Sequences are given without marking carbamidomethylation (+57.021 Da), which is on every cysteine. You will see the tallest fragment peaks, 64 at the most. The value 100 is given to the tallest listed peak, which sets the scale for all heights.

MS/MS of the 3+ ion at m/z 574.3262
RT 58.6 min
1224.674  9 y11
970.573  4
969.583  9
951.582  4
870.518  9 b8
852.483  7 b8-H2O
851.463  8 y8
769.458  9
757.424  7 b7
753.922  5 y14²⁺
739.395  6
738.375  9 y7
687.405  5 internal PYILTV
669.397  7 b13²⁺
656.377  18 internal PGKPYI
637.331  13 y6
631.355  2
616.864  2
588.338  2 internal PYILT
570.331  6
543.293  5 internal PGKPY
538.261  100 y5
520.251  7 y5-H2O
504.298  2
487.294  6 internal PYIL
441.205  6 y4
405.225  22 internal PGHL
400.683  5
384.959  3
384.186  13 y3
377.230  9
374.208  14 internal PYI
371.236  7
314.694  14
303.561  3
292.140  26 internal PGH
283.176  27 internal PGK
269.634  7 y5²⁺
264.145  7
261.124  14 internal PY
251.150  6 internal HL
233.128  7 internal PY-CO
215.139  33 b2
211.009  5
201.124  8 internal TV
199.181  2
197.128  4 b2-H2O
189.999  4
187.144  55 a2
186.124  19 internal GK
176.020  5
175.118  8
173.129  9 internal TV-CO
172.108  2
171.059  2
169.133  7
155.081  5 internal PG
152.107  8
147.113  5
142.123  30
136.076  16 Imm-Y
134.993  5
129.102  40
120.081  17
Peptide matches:
#1 ITPGKPYILTVPGHLD	99%
PTMs: none; Molecular formula: C81H129N19O22; Share of listed intensity explained: 68%; Bond coverage: 9 of 15; Precursor neutral mass: 1719.957 Da; Termini: one end was not made by the enzyme; Order not fixed by the main ion series: I1-T2, P3-K5, P6-Y7, H14-D16

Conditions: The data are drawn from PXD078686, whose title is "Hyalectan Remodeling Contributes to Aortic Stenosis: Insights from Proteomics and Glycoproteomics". The sample was sourced from Homo sapiens. Experimental condition: material: aortic valve leaflet; extract: 4 M guanidine hydrochloride extract (core matrisome), deglycosylated. Digested with trypsin. Fragmentation by HCD; spectra measured on Q Exactive HF.